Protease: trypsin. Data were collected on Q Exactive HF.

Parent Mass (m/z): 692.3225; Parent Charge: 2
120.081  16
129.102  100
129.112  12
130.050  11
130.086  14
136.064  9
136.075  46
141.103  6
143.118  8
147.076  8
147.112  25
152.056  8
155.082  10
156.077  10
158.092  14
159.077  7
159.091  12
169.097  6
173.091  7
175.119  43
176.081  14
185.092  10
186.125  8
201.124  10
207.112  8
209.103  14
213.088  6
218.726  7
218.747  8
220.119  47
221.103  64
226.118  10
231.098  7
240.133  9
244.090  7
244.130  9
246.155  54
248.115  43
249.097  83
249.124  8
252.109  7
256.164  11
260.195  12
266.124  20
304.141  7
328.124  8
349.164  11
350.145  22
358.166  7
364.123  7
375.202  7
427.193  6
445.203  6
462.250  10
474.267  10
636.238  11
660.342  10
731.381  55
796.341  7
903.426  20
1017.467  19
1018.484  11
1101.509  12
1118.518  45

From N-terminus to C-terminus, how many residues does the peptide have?
It has 12 residues.

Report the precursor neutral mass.
By the relation M = (m/z − 1.00728) × 2, M is 1382.630 Da.

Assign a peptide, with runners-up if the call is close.
QHTNGDAWVEAR [99%]

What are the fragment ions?
y(1)	175.119
y(2)	246.155
y(3)	375.202
y(4)	474.267
y(5)	660.342
y(6)	731.381
y(8)	903.426
y(9)	1017.467
y(10)	1118.518
b(2)	266.124
y(1)-NH3	158.092
y(3)-NH3	358.166
b(2)-H2O	248.115
b(2)-NH3	249.097
b(3)-H2O	349.164
b(3)-NH3	350.145
b(6)-NH3	636.238
internal-GDA	244.090
imm. R	129.112
imm. W	159.091

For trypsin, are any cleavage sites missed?
No.

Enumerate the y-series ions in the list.
y1, y2, y3, y4, y5, y6, y8, y9 and y10.

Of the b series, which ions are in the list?
b2.

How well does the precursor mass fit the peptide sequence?
Computed m/z 692.3236, giving -1.6 ppm error.